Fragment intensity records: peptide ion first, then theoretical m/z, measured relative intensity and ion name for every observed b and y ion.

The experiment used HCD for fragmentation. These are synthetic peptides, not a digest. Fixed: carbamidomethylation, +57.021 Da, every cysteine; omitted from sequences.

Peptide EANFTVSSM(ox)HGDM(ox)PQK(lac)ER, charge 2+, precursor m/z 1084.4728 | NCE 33
175.119  70 <y1>
304.162  47 <y2>
315.130  92 <b3>
462.198  40 <b4>
504.278  25 <y3>
563.246  25 <b5>
593.269  45 <y9++>
729.389  100 <y5>
876.424  72 <y6>
1048.473  62 <y8>
1185.532  46 <y9>
1506.631  23 <y12>

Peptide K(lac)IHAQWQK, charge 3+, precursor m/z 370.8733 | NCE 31
138.089  3 <y2++>
147.113  100 <y1>
226.137  18 <b3++>
261.655  5 <b4++>
275.171  6 <y2>
314.207  8 <b2>
325.685  8 <b5++>
330.677  3 <y5++>
399.206  48 <y6++>
418.724  8 <b6++>
451.266  46 <b3>
455.748  20 <y7++>
461.251  22 <y3>
522.303  8 <b4>
589.309  6 <y4>
650.362  23 <b5>
660.346  20 <y5>
797.405  2 <y6>
836.441  7 <b6>

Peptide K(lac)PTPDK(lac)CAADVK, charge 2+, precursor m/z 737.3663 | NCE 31
147.113  73 <y1>
246.181  100 <y2>
298.176  77 <b2>
361.208  12 <y3>
399.224  95 <b3>
432.245  10 <y4>
503.282  13 <y5>
521.747  2 <b8++>
1075.509  6 <y9>

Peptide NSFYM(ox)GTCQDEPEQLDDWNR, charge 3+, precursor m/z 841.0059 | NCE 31
175.119  100 <y1>
202.082  13 <b2>
289.162  32 <y2>
349.151  66 <b3>
475.241  38 <y3>
512.214  7 <b4>
538.244  12 <y8++>
586.770  24 <y9++>
590.268  22 <y4>
651.291  1 <y10++>
659.249  8 <b5>
705.295  69 <y5>
716.271  10 <b6>
772.834  1 <y12++>
818.379  37 <y6>
946.438  30 <y7>
1075.480  6 <y8>
1172.533  57 <y9>

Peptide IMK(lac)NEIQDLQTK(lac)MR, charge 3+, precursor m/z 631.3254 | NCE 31
175.119  49 <y1>
245.132  8 <b2>
304.165  12 <y4++>
306.159  27 <y2>
344.670  10 <b5++>
368.195  2 <y5++>
424.737  1 <y6++>
445.248  29 <b3>
465.242  5 <b7++>
506.276  18 <y3>
559.291  14 <b4>
579.297  3 <b9++>
602.821  4 <y9++>
607.323  82 <y4>
667.343  1 <y10++>
688.333  51 <b5>
693.850  2 <b11++>
735.382  100 <y5>
801.417  13 <b6>
848.466  28 <y6>
929.476  4 <b7>
963.493  34 <y7>
1044.503  12 <b8>
1091.551  18 <y8>
1157.587  1 <b9>

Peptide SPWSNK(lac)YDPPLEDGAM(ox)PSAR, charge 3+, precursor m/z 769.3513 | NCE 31
175.119  47 <y1>
185.092  34 <b2>
215.624  1 <y4++>
246.156  3 <y2>
289.142  12 <y5++>
333.188  6 <y3>
371.171  23 <b3>
386.685  5 <b6++>
410.685  1 <y8++>
430.241  100 <y4>
458.203  16 <b4>
525.730  8 <b8++>
572.246  14 <b5>
574.256  15 <b9++>
577.276  24 <y5>
580.274  28 <y11++>
622.783  10 <b10++>
628.801  82 <y12++>
705.335  46 <y7>
772.362  46 <b6>
820.362  42 <y8>
935.426  11 <b7>
949.404  51 <y9>
968.441  1 <y17++>
987.433  2 <b17++>
1050.453  63 <b8>
1062.488  14 <y10>
1066.468  3 <b19++>
1147.505  6 <b9>
1159.541  4 <y11>
1244.558  3 <b10>
1256.594  9 <y12>
1357.642  5 <b11>

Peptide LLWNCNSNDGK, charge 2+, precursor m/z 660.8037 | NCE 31
147.113  100 <y1>
204.134  41 <y2>
227.175  33 <b2>
319.161  6 <y3>
413.255  9 <b3>
433.204  12 <y4>
520.236  14 <y5>
547.720  6 <y9++>
604.262  6 <y10++>
634.279  15 <y6>
687.328  1 <b5>
794.310  30 <y7>
908.353  42 <y8>
1094.432  34 <y9>
1174.495  1 <b10>

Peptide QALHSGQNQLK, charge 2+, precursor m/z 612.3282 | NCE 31
147.113  46 <y1>
200.103  41 <b2>
260.197  32 <y2>
313.187  19 <b3>
361.683  1 <b7++>
388.255  5 <y3>
418.704  9 <b8++>
450.246  10 <b4>
456.238  45 <y8++>
482.733  4 <b9++>
502.298  9 <y4>
512.780  26 <y9++>
537.278  5 <b5>
548.299  12 <y10++>
630.357  7 <y5>
687.378  44 <y6>
722.358  18 <b7>
774.410  100 <y7>
836.401  12 <b8>
911.469  69 <y8>
964.460  15 <b9>
1024.553  15 <y9>
1077.544  6 <b10>

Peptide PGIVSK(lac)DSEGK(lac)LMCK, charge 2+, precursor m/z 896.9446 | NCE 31
147.113  15 <y1>
155.081  81 <b2>
268.166  100 <b3>
307.143  1 <y2>
367.234  27 <b4>
454.266  10 <b5>
551.268  1 <y4>
621.814  5 <b11++>
654.382  1 <b6>
769.409  19 <b7>
808.406  20 <y6>
856.441  4 <b8>
985.484  11 <b9>
1024.480  1 <y8>
1042.505  3 <b10>
1242.621  4 <b11>
1355.705  3 <b12>
1486.746  1 <b13>
1695.829  2 <y14>

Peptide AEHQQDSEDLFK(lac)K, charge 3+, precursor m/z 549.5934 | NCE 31
147.113  24 <y1>
201.087  6 <b2>
233.606  3 <b4++>
247.652  2 <y3++>
297.635  5 <b5++>
304.194  7 <y4++>
338.146  17 <b3>
347.229  55 <y2>
355.149  20 <b6++>
398.665  7 <b7++>
463.186  1 <b8++>
466.204  18 <b4>
469.745  1 <y7++>
494.297  100 <y3>
520.699  3 <b9++>
577.241  3 <b10++>
594.263  27 <b5>
607.381  29 <y4>
709.290  22 <b6>
722.408  57 <y5>
723.847  1 <y11++>
796.322  15 <b7>
851.451  22 <y6>
925.365  6 <b8>
938.483  5 <y7>
1040.392  20 <b9>
1053.510  1 <y8>
1153.476  1 <b10>
1181.568  1 <y9>
1300.544  3 <b11>

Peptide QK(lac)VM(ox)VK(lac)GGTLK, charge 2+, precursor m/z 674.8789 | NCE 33
147.113  38 <y1>
260.197  24 <y2>
329.182  55 <b2>
361.245  12 <y3>
418.266  16 <y4>
428.250  14 <b3>
437.739  2 <b6++>
461.257  6 <y8++>
475.287  100 <y5>
510.792  6 <y9++>
575.286  3 <b4>
610.850  5 <y10++>
674.354  5 <b5>
675.404  96 <y6>
774.472  71 <y7>
874.470  3 <b6>
921.507  65 <y8>
1020.576  68 <y9>
1220.692  4 <y10>

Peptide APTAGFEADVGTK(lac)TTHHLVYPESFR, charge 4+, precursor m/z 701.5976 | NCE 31
169.097  30 <b2>
175.119  50 <y1>
270.145  19 <b3>
318.161  57 <y5++>
322.187  2 <y2>
341.182  20 <b4>
398.203  20 <b5>
399.693  6 <y6++>
409.219  24 <y3>
449.227  1 <y7++>
496.253  18 <y12+++>
538.262  5 <y4>
545.272  12 <b6>
574.298  16 <y9++>
596.641  12 <y14+++>
635.315  95 <y5>
636.315  38 <b18+++>
642.828  30 <y10++>
674.314  53 <b7>
687.013  11 <y17+++>
743.875  20 <y12++>
760.367  3 <b15++>
798.378  44 <y6>
821.736  6 <y21+++>
843.934  3 <y13++>
845.415  18 <y22+++>
860.378  44 <b9>
877.091  5 <b24+++>
894.457  42 <y14++>
897.426  50 <b17++>
897.446  50 <y7>
911.449  23 <y24+++>
922.968  100 <y15++>
953.968  9 <b18++>
959.447  2 <b10>
972.502  26 <y16++>
1010.531  5 <y8>
1016.468  2 <b11>
1030.016  14 <y17++>
1065.534  10 <y18++>
1117.516  3 <b12>
1130.056  8 <y19++>
1147.589  11 <y9>
1232.101  3 <y21++>
1241.598  2 <b23++>
1284.648  2 <y10>

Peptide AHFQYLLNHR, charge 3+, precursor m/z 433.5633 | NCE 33
156.593  3 <y2++>
175.119  83 <y1>
209.103  80 <b2>
270.156  5 <y4++>
312.178  24 <y2>
326.698  3 <y5++>
356.172  39 <b3>
426.221  87 <y3>
484.230  58 <b4>
539.305  100 <y4>
647.294  39 <b5>
652.389  26 <y5>
760.378  7 <b6>
815.452  22 <y6>
943.511  5 <y7>